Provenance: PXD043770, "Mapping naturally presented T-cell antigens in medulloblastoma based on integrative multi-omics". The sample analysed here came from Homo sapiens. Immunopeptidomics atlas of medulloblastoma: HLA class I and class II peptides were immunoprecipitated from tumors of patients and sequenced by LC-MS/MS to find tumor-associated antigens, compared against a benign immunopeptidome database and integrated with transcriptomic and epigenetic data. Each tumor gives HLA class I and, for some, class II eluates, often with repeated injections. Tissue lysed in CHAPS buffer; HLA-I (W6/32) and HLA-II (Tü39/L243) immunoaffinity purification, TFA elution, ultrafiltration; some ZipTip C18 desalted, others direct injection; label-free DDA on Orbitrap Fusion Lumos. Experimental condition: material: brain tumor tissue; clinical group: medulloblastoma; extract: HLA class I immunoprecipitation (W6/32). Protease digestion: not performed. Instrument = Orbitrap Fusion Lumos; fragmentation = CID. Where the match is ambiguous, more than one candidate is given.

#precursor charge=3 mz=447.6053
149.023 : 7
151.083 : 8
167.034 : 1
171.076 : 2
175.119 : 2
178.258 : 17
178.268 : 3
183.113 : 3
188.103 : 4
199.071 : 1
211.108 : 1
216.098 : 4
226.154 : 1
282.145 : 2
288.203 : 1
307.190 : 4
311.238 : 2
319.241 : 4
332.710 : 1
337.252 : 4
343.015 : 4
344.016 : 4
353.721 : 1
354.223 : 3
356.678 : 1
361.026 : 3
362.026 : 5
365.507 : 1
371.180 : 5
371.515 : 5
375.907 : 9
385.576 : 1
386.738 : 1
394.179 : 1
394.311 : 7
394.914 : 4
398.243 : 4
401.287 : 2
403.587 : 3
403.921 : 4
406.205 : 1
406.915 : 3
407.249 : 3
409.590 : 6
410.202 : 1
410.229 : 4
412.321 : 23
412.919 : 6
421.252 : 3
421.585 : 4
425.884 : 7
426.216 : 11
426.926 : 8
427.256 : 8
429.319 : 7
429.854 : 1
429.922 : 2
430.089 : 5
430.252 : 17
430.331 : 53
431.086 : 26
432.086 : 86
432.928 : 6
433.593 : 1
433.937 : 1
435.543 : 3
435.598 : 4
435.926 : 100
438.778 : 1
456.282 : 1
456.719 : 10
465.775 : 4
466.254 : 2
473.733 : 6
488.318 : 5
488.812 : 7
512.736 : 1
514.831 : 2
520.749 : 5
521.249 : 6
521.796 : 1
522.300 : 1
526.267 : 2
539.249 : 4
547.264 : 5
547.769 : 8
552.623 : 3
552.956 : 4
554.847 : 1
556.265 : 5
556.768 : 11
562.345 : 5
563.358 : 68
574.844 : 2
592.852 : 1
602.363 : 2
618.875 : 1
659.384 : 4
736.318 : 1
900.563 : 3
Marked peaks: y1 (175.119) | a2 (188.103) | b2-NH3 (199.071) | b2 (216.098) | y2 (288.203) | b6-H2O(2+) (332.710) | y10(3+) (375.907) | y7(2+) (386.738) | y3 (401.287) | y11(3+) (409.590) | y4 (488.318) | y9(2+) (514.831) | y10-NH3(2+) (554.847) | y10(2+) (563.358) | b11-H2O(2+) (574.844) | y5 (602.363) | y6 (659.384) | y8 (900.563)
Sequences that fit:
1. NTPKKLGNSLLR 0.99
Modifications: none
Calculated mass: 1339.7936 Da
Precursor mass error: +0.4 ppm
Intensity explained: 16%
Bond coverage: 11 of 11
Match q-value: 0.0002
From protein: Nuclear mitotic apparatus protein 1 (NUMA1, Q14980)
Position in protein: 2054-2065
Protein's organism: Homo sapiens
Neutral mass: 1339.794 Da
Order taken from the database: none